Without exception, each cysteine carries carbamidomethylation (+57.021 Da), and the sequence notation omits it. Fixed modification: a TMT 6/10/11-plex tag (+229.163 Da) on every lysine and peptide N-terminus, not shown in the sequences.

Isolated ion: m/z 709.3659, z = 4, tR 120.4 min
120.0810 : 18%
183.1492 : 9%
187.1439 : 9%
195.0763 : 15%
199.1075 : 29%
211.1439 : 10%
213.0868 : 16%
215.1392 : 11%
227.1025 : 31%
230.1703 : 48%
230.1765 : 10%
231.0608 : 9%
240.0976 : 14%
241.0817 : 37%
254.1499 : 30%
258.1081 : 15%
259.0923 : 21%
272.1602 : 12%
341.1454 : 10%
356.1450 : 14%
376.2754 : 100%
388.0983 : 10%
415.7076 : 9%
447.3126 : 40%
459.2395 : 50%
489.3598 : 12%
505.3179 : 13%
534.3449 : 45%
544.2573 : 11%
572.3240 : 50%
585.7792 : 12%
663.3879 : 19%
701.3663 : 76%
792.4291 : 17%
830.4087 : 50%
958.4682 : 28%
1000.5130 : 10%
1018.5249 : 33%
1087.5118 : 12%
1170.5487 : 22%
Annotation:
ion	m/z
y_1	376.2754
b_4	701.3663
b_2	459.2395
b_3	572.3240
b_5	830.4087
tag ion	230.1703
y_3	534.3449
y_2	447.3126
internal EE-H2O	241.0817
y_7	1018.5249
internal PE	227.1025
internal LGT-H2O	254.1499
internal PE-CO	199.1075
b_6	958.4682
b_8-H2O	1170.5487
internal EE	259.0923
y_4	663.3879
y_5	792.4291
internal EQ	258.1081
internal PEE	356.1450
internal EQ-H2O	240.0976
b_7	1087.5118
internal LGT	272.1602
internal TL	215.1392
y_7-H2O	1000.5130
internal TL-CO	187.1439
Candidate: NDIEEQETLLGTIMPEEESAK [high]
Chemical formula: C115[13C]8H202N26[15N]2O45S
Theoretical neutral mass: 2833.4309 Da
Precursor mass error: +1.3 ppm
Explained intensity: 83%
Bond coverage: 12 of 20
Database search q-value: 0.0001
Species: Homo sapiens
Measured neutral mass: 2833.434 Da
Residues whose order the peaks leave open: N1-D2, T8-M14, P15-E16

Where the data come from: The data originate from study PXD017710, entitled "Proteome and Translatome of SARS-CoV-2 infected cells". The sample analysed here came from Homo sapiens. Sample details: run type: fraction series; material: cells; fraction: 1. Digested with trypsin. The instrument in this experiment was Q Exactive HF; ions were fragmented by HCD.